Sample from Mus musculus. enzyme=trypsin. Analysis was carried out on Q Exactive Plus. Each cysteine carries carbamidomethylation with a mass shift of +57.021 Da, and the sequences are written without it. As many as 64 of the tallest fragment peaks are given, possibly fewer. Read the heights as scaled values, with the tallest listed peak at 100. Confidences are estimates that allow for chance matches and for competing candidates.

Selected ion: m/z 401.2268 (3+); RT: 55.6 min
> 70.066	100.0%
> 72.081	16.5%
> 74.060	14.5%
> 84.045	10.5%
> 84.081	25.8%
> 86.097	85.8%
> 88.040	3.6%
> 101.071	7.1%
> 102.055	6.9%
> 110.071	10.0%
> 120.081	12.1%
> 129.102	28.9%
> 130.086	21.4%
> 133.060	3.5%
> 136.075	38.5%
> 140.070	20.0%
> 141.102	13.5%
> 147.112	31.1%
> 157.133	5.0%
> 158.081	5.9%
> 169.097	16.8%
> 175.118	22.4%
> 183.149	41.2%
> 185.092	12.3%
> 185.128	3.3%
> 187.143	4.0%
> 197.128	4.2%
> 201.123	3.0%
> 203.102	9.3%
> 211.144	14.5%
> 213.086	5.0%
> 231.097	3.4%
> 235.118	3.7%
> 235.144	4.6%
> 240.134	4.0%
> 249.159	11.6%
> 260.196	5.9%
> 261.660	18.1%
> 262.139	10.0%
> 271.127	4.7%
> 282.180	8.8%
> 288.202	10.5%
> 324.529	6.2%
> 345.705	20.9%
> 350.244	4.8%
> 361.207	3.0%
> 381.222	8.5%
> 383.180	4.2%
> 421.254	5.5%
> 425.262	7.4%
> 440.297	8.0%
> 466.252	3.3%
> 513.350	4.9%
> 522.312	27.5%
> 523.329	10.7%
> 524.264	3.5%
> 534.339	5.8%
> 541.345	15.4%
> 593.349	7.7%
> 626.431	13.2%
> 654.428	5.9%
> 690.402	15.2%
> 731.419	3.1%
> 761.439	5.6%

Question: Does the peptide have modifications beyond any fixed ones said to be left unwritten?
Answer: No, there is none to report.

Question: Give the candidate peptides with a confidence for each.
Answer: ETPIAPAPHLR
Confidence in the match: 99%
Next best: none found

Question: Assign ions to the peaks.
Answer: 175.118 -> y1, 288.202 -> y2, 425.262 -> y3, 522.312 -> y4, 261.660 -> y4 2+, 593.349 -> y5, 690.402 -> y6, 345.705 -> y6 2+, 761.439 -> y7, 381.222 -> y7 2+, 324.529 -> y9 3+, 231.097 -> b2, 213.086 -> b2-H2O, 102.055 -> a1, 203.102 -> a2, 141.102 -> int AP-CO, 157.133 -> int IA-CO, 169.097 -> int AP, 183.149 -> int PI-CO, 185.128 -> int IA, 211.144 -> int PI, 235.118 -> int PH, 240.134 -> int APA, 282.180 -> int PIA, 70.066 -> P immonium, 74.060 -> T immonium, 84.045 -> E-H2O immonium, 86.097 -> L/I immonium, 110.071 -> H immonium